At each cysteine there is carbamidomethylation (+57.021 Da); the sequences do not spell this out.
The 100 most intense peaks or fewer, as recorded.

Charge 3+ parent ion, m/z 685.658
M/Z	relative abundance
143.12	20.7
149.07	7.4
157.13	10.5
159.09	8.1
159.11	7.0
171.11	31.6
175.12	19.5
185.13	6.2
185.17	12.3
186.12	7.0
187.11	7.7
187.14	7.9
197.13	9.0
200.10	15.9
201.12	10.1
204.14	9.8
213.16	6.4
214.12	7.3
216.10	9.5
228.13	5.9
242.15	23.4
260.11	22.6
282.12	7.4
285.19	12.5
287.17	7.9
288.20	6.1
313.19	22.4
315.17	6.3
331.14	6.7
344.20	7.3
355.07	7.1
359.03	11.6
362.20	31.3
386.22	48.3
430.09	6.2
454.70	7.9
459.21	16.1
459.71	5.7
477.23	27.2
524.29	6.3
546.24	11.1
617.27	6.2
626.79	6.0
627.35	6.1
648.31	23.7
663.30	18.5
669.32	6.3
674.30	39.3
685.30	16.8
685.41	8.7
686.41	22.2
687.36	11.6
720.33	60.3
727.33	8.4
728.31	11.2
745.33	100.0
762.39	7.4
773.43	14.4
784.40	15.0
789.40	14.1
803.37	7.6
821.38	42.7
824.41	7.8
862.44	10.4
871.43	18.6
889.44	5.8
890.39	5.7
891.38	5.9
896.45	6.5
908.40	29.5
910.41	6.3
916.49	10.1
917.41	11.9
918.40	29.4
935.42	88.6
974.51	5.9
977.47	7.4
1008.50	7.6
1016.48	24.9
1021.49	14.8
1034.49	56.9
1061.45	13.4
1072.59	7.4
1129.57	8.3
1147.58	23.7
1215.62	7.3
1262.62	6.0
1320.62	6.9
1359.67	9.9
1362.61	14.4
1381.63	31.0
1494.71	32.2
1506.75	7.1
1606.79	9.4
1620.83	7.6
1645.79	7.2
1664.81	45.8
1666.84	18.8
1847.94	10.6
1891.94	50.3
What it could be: {"MQASGAQAYLVNTGWN[Deamidated]GTGK": "99%"}
Elemental formula: C88H135N25O30S
Theoretical neutral mass: 2053.9527 Da
Matched intensity: 49%
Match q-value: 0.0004
Assigned peaks:
Imm-W: 159.09
internal LV-CO: 185.17
y2-H2O: 186.12
y2-NH3: 187.11
internal QA: 200.10
y2: 204.14
internal LV: 213.16
internal VN: 214.12
internal NT: 216.10
b2: 260.11
y3-H2O: 287.17
internal VNT: 315.17
b3: 331.14
y4-H2O: 344.20
y4: 362.20
y9-H2O(2+): 459.21
y9-NH3(2+): 459.71
y5: 477.23
b6: 546.24
y6: 663.30
b7: 674.30
y7: 720.33
b8-H2O: 727.33
b8-NH3: 728.31
b8: 745.33
y8-H2O: 803.37
y8: 821.38
b9-H2O: 890.39
b9: 908.40
y9-H2O: 917.41
y9-NH3: 918.40
y9: 935.42
y10-H2O: 1016.48
b10: 1021.49
y10: 1034.49
y11-H2O: 1129.57
y11: 1147.58

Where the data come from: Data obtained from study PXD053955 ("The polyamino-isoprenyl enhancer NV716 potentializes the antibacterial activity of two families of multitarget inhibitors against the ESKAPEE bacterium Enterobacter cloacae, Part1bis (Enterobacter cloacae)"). The sample derives from Enterobacter cloacae. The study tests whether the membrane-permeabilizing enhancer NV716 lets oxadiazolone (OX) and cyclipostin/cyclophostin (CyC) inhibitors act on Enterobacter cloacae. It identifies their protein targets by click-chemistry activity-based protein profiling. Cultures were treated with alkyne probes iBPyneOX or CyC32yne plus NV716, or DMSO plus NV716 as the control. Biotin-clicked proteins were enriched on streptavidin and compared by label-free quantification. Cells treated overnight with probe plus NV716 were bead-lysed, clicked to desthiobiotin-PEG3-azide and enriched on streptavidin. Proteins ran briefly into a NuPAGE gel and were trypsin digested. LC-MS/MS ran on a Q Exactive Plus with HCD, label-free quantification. Recorded for this sample: strain: ATCC 23355; material: cell lysate; extract: streptavidin enrichment of click-labelled proteins. Proteins were proteolysed with trypsin. Mass spectrometer used: Q Exactive Plus. Multiply charged fragments may be listed at their singly charged m/z, since the data were charge-deconvoluted.